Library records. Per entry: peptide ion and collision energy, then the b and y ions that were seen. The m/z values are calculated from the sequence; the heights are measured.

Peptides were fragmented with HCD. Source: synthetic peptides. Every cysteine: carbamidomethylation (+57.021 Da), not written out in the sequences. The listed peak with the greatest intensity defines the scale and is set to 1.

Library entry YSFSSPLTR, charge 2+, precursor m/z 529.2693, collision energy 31
175.119   0.10 (y1+)
243.655   0.05 (y4++)
251.103   0.37 (b2+)
276.167   0.03 (y2+)
287.171   0.03 (y5++)
389.251   0.02 (y3+)
404.222   0.03 (y7++)
485.203   0.02 (b4+)
486.303   0.45 (y4+)
573.336   0.45 (y5+)
660.367   0.94 (y6+)
807.436   1.00 (y7+)
894.468   0.60 (y8+)

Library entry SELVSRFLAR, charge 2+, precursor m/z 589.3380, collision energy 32
175.119   0.68 (y1+)
217.082   0.63 (b2+)
246.156   0.07 (y2+)
330.166   0.45 (b3+)
331.708   0.02 (y5++)
336.687   0.01 (b6++)
359.240   0.04 (y3+)
375.224   0.04 (y6++)
424.759   0.05 (y7++)
429.234   0.05 (b4+)
481.301   1.00 (y8++)
506.309   0.15 (y4+)
545.822   0.04 (y9++)
672.367   0.09 (b6+)
749.442   0.05 (y6+)
819.436   0.05 (b7+)
848.510   0.02 (y7+)
932.520   0.13 (b8+)
1003.557   0.39 (b9+)

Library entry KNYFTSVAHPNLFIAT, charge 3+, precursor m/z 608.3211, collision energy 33
120.066   1.00 (y1+)
136.074   0.06 (Imm-Y)
191.103   0.43 (y2+)
243.145   0.07 (b2+)
406.208   0.05 (b3+)
524.764   0.07 (b9++)
553.277   0.04 (b4+)
573.291   0.02 (b10++)
630.312   0.36 (b11++)
654.325   0.02 (b5+)
686.854   0.77 (b12++)
741.357   0.02 (b6+)
760.388   0.65 (b13++)
816.930   0.15 (b14++)
840.425   0.02 (b7+)
852.449   0.04 (b15++)
911.462   0.06 (b8+)
1048.521   0.11 (b9+)

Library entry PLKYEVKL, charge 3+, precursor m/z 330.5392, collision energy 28
132.102   0.55 (y1+)
211.144   0.28 (b2+)
260.197   0.80 (y2+)
339.239   0.15 (b3+)
359.265   0.37 (y3+)
390.237   0.44 (y6++)
446.779   0.45 (y7++)
488.308   0.22 (y4+)
502.302   0.13 (b4+)
631.345   0.20 (b5+)
651.371   1.00 (y5+)
730.413   0.20 (b6+)
779.466   0.64 (y6+)

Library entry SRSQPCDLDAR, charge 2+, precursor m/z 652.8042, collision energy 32
175.119   0.08 (y1+)
244.140   0.03 (b2+)
246.156   1.00 (y2+)
331.172   0.03 (b3+)
361.183   0.01 (y3+)
423.692   0.02 (y7++)
459.231   0.06 (b4+)
474.267   0.14 (y4+)
589.294   0.01 (y5+)
716.314   0.02 (b6+)
831.341   0.20 (b7+)
846.377   0.13 (y7+)
944.425   0.02 (b8+)
1059.452   0.68 (b9+)
1061.468   0.06 (y9+)
1130.490   0.03 (b10+)

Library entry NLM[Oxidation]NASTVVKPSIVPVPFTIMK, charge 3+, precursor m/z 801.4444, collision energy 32
147.113   0.06 (y1+)
228.134   0.22 (b2+)
278.153   0.13 (y2+)
368.707   0.06 (y6++)
375.170   0.21 (b3+)
391.237   0.06 (y3+)
466.767   0.04 (y8++)
489.213   0.05 (b4+)
492.285   0.09 (y4+)
516.302   0.02 (y9++)
560.250   0.17 (b5+)
639.353   0.02 (y5+)
647.282   0.02 (b6+)
664.886   0.04 (y12++)
728.933   0.14 (y13++)
736.406   0.87 (y6+)
748.329   0.02 (b7+)
778.468   0.03 (y14++)
828.002   0.01 (y15++)
835.475   0.05 (y7+)
847.398   0.04 (b8+)
878.526   0.05 (y16++)
882.490   0.02 (b17++)
922.042   0.11 (y17++)
932.527   1.00 (y8+)
946.466   0.03 (b9+)
957.560   0.05 (y18++)
1014.582   0.14 (y19++)
1031.596   0.17 (y9+)
1088.099   0.10 (y20++)
1144.680   0.05 (y10+)
1231.712   0.07 (y11+)
1328.765   0.55 (y12+)
1456.860   0.07 (y13+)
1555.928   0.03 (y14+)

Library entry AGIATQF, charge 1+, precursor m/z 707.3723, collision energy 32
129.066   0.04 (b2+)
166.086   0.07 (y1+)
242.150   1.00 (b3+)
294.145   0.54 (y2+)
313.187   0.53 (b4+)
395.193   0.36 (y3+)
414.235   0.30 (b5+)
466.230   0.06 (y4+)
542.293   0.12 (b6+)

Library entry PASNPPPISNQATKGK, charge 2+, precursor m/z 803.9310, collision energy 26
169.097   0.06 (b2+)
256.129   0.12 (b3+)
370.172   0.75 (b4+)
467.225   0.19 (b5+)
570.822   0.12 (y11++)
619.349   1.00 (y12++)
676.370   0.12 (y13++)
719.886   0.19 (y14++)
755.405   0.12 (y15++)
833.448   0.12 (y8+)
1043.584   0.12 (y10+)
1140.637   0.56 (y11+)
1237.690   0.94 (y12+)

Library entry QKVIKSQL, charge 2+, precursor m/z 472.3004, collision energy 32
132.102   0.27 (y1+)
257.161   0.08 (b2+)
260.160   0.13 (y2+)
342.724   0.14 (b6++)
347.193   0.21 (y3+)
356.229   0.18 (b3+)
406.753   0.49 (b7++)
408.271   0.17 (y7++)
475.287   1.00 (y4+)
588.372   0.67 (y5+)
684.440   0.06 (b6+)
687.440   0.87 (y6+)
812.499   0.05 (b7+)
815.535   0.08 (y7+)

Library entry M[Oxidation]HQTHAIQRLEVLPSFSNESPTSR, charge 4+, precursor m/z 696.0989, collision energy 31
175.119   0.09 (y1+)
230.629   0.15 (y4++)
262.151   0.03 (y2+)
274.145   0.03 (y5++)
285.102   0.10 (b2+)
326.137   0.02 (b5++)
361.656   0.02 (b6++)
363.199   0.08 (y3+)
413.160   0.06 (b3+)
454.563   0.05 (b11+++)
460.251   0.78 (y4+)
487.586   0.07 (b12+++)
512.738   0.02 (y9++)
514.208   0.04 (b4+)
525.280   0.07 (b13+++)
547.283   0.78 (y5+)
557.631   0.03 (b14+++)
560.277   0.05 (b9++)
586.642   0.02 (b15+++)
604.781   0.04 (y11++)
616.819   0.03 (b10++)
651.267   0.03 (b5+)
661.323   0.02 (y12++)
676.326   0.34 (y6+)
681.341   0.43 (b11++)
730.875   0.69 (b12++)
745.704   0.06 (b19+++)
787.417   1.00 (b13++)
790.369   0.30 (y7+)
835.388   0.03 (b7+)
835.943   0.04 (b14++)
877.401   0.28 (y8+)
879.459   0.27 (b15++)
909.971   0.06 (y16++)
952.994   0.04 (b16++)
963.447   0.02 (b8+)
996.510   0.06 (b17++)
1024.469   0.05 (y9+)
1053.531   0.02 (b18++)
1111.501   0.05 (y10+)
1208.554   0.02 (y11+)
1573.827   0.02 (b13+)